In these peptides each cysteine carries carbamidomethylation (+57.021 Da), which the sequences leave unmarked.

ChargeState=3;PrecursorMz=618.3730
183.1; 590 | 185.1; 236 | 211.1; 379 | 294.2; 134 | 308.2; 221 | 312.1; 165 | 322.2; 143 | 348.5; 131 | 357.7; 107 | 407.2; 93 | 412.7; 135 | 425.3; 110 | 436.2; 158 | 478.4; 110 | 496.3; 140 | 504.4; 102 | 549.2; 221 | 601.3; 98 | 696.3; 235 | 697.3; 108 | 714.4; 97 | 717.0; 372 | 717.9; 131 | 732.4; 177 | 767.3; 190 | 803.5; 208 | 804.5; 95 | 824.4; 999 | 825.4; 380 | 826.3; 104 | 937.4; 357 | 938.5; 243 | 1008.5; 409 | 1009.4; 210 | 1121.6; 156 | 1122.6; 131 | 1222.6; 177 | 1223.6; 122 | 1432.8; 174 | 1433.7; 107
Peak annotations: y1 +R[+10.0083] = 185.1; y2 +H = 322.2; y3 +N = 436.2; y4 +L = 549.2; y5 +F = 696.3; y6 +A = 767.3; y7 +G = 824.4; y7^2 = 412.7; y8 +L = 937.4; y9 +A = 1008.5; y10 +L = 1121.6; y11 +T = 1222.6; y13 +PL = 1432.8; y13^2 = 717.0; y13^3 = 478.4; b2 +LP = 211.1; b3 +P = 308.2; b7 = 732.4; b7-H2O = 714.4; a2 = 183.1; y5 13C = 697.3; y7 13C = 825.4; y8 13C = 938.5; y9 13C = 1009.4; y10 13C = 1122.6; y11 13C = 1223.6; y13 13C = 1433.7
Proposed peptides:
1. LPPLPLTLALGAFLNHR[+10.0083] [99%]
PTMs: a heavy SILAC label on R17 | Molecular formula: C82[13C]6H143N19[15N]4O20 | Theoretical neutral mass: 1852.0962 Da | Share of listed intensity explained: 81% | Bond coverage: 14 of 16 | Measured neutral mass: 1852.097 Da

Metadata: Sample source (organism): Homo sapiens. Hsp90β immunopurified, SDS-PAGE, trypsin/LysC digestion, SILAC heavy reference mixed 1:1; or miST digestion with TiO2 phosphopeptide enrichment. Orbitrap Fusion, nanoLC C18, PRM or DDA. The measurements were made on Orbitrap Fusion. Expect fragment mass errors of up to 0.5 m/z.